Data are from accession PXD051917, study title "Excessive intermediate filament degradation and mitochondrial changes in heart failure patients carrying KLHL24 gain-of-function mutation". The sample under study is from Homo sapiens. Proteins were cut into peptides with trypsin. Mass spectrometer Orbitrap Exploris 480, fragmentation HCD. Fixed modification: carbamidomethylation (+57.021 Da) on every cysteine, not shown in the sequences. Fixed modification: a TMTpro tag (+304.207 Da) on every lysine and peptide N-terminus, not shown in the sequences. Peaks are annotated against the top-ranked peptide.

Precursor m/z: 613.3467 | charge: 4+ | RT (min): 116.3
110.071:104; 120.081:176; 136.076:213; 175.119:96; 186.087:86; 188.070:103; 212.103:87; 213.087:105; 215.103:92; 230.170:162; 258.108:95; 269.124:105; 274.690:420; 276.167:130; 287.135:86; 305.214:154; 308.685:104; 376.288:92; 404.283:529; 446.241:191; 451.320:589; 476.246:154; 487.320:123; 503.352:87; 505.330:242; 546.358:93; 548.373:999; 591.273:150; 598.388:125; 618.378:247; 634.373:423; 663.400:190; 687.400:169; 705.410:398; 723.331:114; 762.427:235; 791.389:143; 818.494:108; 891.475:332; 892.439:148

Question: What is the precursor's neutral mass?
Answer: 2449.358 Da, the result of (m/z minus 1.00728) times 4.

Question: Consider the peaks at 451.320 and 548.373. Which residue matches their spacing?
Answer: They sit 97.053 apart, and that matches proline (P) (residue mass 97.053).

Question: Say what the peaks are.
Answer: 451.320 -> y1 +K, 548.373 -> y2 +P, 274.690 -> y2++, 663.400 -> y3 +D, 404.283 -> b1 +V, 505.330 -> b2 +T, 634.373 -> b3 +E, 762.427 -> b4 +Q, 891.475 -> b5 +E, 487.320 -> b2-H2O, 376.288 -> a1, 186.087 -> int GQ, 213.087 -> int DP, 215.103 -> int VD, 258.108 -> int EQ, 269.124 -> int GQT-H2O, 287.135 -> int GQT, 305.214 -> intact tag

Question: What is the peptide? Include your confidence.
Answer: {"VTEQEVDAIGQTLVDPK": "99%"}
Looks chimeric with: VVDSLQTSLDAETR, 3+, precursor 613.33. Ions: 175.119 -> y1, 276.167 -> y2, 476.246 -> y4, 503.352 -> b2, 591.273 -> y5, 618.378 -> b3, 705.410 -> b4, 791.389 -> y7, 818.494 -> b5, 892.439 -> y8